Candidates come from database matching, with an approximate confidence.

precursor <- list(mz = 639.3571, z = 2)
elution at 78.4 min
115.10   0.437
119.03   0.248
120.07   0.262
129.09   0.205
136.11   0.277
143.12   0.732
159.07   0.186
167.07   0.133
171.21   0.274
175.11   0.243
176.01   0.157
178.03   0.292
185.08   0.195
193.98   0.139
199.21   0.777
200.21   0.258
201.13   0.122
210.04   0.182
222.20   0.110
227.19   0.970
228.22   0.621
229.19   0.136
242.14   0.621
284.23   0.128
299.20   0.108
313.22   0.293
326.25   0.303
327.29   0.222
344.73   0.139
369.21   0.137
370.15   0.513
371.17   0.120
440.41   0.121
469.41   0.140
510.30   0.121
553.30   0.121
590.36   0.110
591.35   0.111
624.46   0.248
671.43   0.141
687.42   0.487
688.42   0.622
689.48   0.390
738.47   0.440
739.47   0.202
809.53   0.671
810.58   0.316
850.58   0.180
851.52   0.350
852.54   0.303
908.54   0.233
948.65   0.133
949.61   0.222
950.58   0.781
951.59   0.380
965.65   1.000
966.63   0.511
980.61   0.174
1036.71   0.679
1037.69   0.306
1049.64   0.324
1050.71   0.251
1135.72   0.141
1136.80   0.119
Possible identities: no reliable match

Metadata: The proteins had been digested by trypsin. Tandem mass spectra were obtained by HCD. The fragment scans are low resolution (about ±0.5 m/z).